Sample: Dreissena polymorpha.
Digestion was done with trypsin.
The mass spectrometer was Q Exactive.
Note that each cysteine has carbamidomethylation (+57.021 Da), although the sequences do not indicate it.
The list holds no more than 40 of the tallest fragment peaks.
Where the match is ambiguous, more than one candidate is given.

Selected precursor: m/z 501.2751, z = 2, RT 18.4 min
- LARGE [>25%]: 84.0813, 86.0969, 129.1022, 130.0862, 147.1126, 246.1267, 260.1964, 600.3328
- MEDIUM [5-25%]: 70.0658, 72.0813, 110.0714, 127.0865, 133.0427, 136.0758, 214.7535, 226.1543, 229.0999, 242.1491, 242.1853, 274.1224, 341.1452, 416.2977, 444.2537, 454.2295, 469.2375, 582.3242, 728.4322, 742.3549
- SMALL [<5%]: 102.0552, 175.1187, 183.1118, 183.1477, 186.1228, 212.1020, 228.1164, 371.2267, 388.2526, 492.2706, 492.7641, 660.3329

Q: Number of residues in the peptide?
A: Residue count: 8.

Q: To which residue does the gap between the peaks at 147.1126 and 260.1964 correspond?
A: The gap comes to 113.0838. The residue that fits is leucine or isoleucine (L/I), residue mass 113.0841.

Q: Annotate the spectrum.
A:
m/z 129.10: y1-H2O
m/z 246.13: a2
m/z 86.10: imm(L/I)
m/z 84.08: imm(K-NH3)
m/z 147.11: y1
m/z 600.33: y5
m/z 260.20: y2
m/z 130.09: y1-NH3
m/z 728.43: y6
m/z 341.15: int. PNE
m/z 70.07: imm(P)
m/z 742.35: b6
m/z 226.15: int. KP
m/z 274.12: b2
m/z 454.23: int. PNEI
m/z 133.04: a1
m/z 582.32: y5-H2O
m/z 469.24: int. KPNE
m/z 242.19: y2-H2O
m/z 492.27: p-H2O 2+
m/z 212.10: int. PN
m/z 492.76: p-NH3 2+
m/z 371.23: y3-H2O
m/z 102.06: imm(E)

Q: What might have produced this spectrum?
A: CIKPNEIK
Certainty: confident, 98%

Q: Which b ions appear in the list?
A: b2 and b6.

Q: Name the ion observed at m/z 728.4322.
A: That's y6 at m/z 728.4322, in other words the last 6 residues (KPNEIK), charge 1+.